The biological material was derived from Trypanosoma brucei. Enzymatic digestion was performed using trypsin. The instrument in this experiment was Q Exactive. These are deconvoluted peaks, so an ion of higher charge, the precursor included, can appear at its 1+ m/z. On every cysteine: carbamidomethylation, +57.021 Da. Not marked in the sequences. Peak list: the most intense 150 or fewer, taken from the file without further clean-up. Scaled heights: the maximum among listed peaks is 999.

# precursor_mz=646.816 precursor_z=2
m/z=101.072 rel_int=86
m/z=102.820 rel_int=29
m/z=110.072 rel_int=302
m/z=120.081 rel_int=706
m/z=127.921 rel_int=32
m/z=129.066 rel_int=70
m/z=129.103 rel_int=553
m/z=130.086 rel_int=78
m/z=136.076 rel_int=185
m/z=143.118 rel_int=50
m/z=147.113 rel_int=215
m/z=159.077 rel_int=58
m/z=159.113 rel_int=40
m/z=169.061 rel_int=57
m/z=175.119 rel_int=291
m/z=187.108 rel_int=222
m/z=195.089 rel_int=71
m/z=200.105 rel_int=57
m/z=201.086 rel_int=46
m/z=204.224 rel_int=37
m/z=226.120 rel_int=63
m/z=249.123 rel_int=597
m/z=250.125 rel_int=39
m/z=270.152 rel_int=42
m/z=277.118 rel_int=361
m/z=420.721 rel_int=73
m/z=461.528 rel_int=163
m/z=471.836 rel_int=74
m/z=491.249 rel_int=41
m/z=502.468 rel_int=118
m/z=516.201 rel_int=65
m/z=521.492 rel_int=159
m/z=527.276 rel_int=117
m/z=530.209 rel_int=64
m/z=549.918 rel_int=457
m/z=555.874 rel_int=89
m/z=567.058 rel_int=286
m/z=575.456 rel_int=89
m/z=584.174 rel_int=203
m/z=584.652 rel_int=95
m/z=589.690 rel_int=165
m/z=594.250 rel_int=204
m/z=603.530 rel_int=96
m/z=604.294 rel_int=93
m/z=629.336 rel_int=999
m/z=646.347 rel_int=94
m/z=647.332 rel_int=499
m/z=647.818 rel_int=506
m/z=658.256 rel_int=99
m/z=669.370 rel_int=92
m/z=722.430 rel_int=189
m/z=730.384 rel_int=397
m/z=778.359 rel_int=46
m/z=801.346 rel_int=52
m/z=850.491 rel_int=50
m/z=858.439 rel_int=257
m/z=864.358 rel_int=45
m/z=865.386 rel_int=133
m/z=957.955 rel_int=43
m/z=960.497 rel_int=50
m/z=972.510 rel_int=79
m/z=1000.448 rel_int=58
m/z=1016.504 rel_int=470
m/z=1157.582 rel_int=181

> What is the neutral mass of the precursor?
1291.617 Da, the result of (m/z minus 1.00728) times 2.

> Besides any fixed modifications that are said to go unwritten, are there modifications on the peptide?
No, nothing to report.

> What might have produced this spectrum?
FEGTQTPQQTR
Assignment confidence: firm
Alternatives: none found

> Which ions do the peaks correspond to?
imm(Q) at 101.072; imm(F) at 120.081; int GT at 159.077; y1 at 175.119; int PQ at 226.120; a2 at 249.123; a2 13C at 250.125; b2 at 277.118; y7-H2O^2+ at 420.721; y5 at 629.336; y6 at 730.384; y7 at 858.439; y9 at 1016.504

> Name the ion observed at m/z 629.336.
Ion y5 is the peak at m/z 629.336: the last 5 residues (PQQTR), charge 1+.

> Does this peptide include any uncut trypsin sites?
No missed sites.

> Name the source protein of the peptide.
Ubiquitin-like protein, putative (Tb11.02.1600, Q386A3), residues 149 to 159.

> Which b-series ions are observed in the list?
b2.